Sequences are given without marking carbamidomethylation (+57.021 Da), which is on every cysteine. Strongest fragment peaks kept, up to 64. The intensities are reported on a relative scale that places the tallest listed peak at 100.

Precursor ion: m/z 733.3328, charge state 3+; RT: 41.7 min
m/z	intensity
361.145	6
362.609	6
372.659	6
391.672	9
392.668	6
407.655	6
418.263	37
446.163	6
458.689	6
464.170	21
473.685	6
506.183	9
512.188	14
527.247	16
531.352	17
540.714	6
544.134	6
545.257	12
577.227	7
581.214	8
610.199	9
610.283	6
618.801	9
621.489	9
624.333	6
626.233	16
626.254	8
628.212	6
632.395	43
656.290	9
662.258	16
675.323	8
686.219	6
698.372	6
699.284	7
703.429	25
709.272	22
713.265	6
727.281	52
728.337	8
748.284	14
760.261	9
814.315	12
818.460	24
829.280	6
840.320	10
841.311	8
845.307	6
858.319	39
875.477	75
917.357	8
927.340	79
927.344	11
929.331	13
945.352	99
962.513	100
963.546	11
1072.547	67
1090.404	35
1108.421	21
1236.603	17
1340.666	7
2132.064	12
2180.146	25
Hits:
#1 VDHCNTMSYQSGDATILASK - high
Mods: only the fixed ones; Monoisotopic mass: 2196.9780 Da; Precursor error: -0.6 ppm; Matched intensity: 68%; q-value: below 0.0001; Protein: Retinoic acid receptor responder protein 2 (A0A674B4N8); Neutral mass: 2196.977 Da
Peak annotations: y4 at 418.26 | b8-H2O²⁺ at 464.17 | b4 at 512.19 | y5 at 531.35 | y12-NH3²⁺ at 618.80 | b5 at 626.23 | y6 at 632.40 | b11²⁺ at 662.26 | a6 at 699.28 | y7 at 703.43 | b6-H2O at 709.27 | b6 at 727.28 | b13²⁺ at 748.28 | y8 at 818.46 | b7-H2O at 840.32 | b7 at 858.32 | y9 at 875.48 | a8 at 917.36 | b8-H2O at 927.34 | b8 at 945.35 | y10 at 962.51 | y11-H2O at 1072.55 | b9-H2O at 1090.40 | b9 at 1108.42 | y12-NH3 at 1236.60 | y13 at 1340.67

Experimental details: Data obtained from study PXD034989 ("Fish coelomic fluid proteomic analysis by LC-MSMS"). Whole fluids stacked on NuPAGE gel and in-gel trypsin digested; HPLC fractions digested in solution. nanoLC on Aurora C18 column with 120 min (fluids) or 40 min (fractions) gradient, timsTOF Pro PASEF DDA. enzyme=trypsin. Instrument of acquisition: timsTOF Pro.